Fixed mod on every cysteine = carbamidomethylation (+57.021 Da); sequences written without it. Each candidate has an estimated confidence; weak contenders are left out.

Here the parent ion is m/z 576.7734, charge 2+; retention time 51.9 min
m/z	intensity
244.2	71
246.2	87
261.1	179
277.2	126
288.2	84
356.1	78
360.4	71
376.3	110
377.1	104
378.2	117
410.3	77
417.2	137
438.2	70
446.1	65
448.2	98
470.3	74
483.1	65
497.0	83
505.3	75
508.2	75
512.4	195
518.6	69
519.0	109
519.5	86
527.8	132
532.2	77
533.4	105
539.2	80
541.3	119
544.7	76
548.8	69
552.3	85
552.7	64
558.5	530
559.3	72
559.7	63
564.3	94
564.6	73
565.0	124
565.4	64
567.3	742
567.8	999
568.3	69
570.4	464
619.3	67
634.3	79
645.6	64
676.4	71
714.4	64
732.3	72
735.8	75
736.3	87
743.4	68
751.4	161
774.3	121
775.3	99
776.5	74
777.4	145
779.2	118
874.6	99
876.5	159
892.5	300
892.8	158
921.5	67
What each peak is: [(246.2, "y2 +AR"), (360.4, "y3 +N"), (417.2, "y4 +G"), (676.4, "y6 +CV"), (777.4, "y7 +T"), (892.5, "y8 +D"), (261.1, "b2 +FL"), (376.3, "b3 +D"), (736.3, "b6 +TCV"), (619.3, "b5-H2O"), (567.8, "p-H2O²⁺")]
Peptide call: FLDTCVGNAR
Estimated probability: 99%
Matched intensity: 26%; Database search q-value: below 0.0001; Order taken from the database: F1-L2, C5-V6, A9-R10

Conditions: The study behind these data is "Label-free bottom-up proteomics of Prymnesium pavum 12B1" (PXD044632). In terms of species, the sample is from Prymnesium parvum. Sample conditions: strain: 12B1; material: lyophilized cell pellet; extract: tryptic peptides (urea/SDS lysate). The protease here was trypsin. The spectra come from Orbitrap Fusion, and fragmentation was by CID. Fragment m/z values are accurate only to about 0.5.